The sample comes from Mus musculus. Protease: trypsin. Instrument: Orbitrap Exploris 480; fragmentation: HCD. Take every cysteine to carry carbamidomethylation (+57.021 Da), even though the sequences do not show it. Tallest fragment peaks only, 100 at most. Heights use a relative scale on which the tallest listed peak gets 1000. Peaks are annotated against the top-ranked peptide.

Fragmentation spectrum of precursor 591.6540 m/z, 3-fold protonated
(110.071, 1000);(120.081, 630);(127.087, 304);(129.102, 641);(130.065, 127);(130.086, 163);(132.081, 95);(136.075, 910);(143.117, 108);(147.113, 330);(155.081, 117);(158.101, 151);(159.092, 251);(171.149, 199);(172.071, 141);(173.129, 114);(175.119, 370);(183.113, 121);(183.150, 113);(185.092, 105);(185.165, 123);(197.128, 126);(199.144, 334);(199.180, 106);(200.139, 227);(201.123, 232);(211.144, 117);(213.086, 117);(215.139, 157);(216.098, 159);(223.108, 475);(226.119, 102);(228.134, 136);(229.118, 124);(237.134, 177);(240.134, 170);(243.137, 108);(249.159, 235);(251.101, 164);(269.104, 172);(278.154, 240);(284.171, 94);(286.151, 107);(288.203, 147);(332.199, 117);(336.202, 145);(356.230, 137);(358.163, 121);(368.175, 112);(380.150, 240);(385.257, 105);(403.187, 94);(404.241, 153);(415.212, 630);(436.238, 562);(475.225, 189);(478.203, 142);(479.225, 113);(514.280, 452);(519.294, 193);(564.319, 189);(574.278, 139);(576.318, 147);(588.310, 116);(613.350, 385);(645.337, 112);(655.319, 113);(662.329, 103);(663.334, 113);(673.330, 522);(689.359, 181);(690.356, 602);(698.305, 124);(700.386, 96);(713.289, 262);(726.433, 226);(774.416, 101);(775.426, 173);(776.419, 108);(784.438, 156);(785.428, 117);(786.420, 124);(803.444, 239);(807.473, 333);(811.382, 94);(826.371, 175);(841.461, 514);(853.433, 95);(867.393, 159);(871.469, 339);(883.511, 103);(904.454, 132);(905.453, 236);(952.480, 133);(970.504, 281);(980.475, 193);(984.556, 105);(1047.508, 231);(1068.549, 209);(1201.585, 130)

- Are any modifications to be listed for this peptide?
  Modifications to report: none.

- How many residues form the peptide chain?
  The peptide is 15 residues long.

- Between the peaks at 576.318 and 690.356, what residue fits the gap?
  With a residue mass of 114.043, asparagine (N) matches the gap of 114.038.

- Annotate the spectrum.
  imm H (110.071); y1-H2O (129.102); y1-NH3 (130.086); imm Y (136.075); y1 (147.113); b2-NH3 (226.119); y2 (278.154); VVH internal (336.202); b3 (356.230); IED internal (358.163); VHM internal (368.175); y3 (415.212); y4 (514.280); b4 (519.294); b5 (576.318); y5 (613.350); b6-NH3 (673.330); b6 (690.356); y6 (726.433); b7-H2O (785.428); b7-NH3 (786.420); b7 (803.444); y7 (841.461); y8 (970.504); b9 (1047.508)

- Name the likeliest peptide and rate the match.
  KNIYGNIEDLVVHMK (90%)
Likely also present: VVLPM[Oxidation]ELPIR, charge 2, m/z 591.85; its peaks: y1 (175.119); b2 (199.144); y2 (288.203); y3 (385.257); y6 (774.416); y7 (871.469); y8 (984.556)